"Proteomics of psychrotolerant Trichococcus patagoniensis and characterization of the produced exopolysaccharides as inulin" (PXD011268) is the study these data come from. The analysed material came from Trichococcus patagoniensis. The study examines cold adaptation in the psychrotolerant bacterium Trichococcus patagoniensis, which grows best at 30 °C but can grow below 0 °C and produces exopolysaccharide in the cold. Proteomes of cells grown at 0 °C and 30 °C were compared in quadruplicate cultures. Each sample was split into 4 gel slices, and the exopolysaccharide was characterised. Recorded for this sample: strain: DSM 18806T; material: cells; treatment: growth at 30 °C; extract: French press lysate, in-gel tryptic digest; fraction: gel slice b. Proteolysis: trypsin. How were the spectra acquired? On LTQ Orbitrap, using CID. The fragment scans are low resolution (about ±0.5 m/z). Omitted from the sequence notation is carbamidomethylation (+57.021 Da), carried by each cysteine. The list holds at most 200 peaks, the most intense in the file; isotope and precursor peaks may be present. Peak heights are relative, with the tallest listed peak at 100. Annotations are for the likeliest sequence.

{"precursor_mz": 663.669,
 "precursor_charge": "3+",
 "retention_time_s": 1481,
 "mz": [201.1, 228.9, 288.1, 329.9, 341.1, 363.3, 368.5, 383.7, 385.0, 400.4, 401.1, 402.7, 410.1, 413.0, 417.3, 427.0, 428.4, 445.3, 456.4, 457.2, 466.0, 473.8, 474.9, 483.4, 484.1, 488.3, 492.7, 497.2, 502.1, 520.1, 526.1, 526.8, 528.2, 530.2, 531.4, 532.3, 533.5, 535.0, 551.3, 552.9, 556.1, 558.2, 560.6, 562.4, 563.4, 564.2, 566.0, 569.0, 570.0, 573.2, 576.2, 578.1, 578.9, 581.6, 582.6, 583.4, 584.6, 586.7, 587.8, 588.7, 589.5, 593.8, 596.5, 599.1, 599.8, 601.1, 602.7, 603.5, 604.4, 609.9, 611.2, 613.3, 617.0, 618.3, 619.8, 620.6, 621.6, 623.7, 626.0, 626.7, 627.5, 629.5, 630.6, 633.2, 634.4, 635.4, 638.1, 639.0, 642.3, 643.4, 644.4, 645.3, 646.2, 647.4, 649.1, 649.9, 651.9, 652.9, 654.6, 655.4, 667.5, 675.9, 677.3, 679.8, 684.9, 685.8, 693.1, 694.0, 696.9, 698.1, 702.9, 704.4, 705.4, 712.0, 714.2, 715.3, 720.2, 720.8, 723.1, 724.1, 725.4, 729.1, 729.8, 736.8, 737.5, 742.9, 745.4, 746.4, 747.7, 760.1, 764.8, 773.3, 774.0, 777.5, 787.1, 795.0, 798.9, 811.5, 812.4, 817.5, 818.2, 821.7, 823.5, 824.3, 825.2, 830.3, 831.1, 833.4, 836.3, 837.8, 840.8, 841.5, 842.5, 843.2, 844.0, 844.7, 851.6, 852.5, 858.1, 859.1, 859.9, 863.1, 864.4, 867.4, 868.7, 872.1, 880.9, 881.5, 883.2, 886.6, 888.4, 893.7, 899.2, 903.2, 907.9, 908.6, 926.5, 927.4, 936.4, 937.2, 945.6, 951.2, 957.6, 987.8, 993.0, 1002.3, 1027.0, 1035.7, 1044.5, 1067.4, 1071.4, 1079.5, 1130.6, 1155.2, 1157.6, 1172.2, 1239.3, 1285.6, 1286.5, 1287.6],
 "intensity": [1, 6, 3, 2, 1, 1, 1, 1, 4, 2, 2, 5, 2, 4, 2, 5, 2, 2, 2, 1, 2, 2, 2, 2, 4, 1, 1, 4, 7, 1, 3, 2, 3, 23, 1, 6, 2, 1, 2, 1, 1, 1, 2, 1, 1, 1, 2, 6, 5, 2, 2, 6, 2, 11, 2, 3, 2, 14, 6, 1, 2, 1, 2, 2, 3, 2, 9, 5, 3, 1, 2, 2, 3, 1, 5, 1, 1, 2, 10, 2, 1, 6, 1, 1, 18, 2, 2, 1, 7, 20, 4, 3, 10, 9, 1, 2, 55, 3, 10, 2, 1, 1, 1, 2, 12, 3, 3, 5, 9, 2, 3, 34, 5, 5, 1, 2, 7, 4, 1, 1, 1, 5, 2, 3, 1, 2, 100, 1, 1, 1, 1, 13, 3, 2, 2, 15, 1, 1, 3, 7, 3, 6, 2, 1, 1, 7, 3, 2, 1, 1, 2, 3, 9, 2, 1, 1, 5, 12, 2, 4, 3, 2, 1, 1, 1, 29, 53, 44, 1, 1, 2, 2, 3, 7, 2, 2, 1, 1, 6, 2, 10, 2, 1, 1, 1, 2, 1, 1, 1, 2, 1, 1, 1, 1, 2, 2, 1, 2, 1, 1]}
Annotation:
  288.1 y2
  532.3 y4
  704.4 y6
  817.5 y7
  566.0 y10^2+
  745.4 y14^2+
  773.3 y15^2+
  880.9 y17^2+
  945.6 y18^2+
  586.7 b12^2+
  643.4 b13^2+
  872.1 y17-H2O^2+
  634.4 b13-H2O^2+
  684.9 b14-H2O^2+
  533.5 y4 13C
  705.4 y6 13C
Candidate: VETNGSDGVKNALTADEIR
Est. probability: 99%
Chemical formula: C81H137N25O33
Theoretical neutral mass: 1987.9811 Da
Matched intensity: 35%
Backbone bonds with an ion: 9 of 18
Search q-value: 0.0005
Protein match: PTS system D-fructose-specific IIA component (F1P-forming) (Frc family) /PTS system D-fructose-specific IIB component (F1P-forming) (Frc family) /PTS system D-fructose-specific IIC component (F1P-f... (C8U37_1321, A0A2T5I8B6)
Species: Trichococcus patagoniensis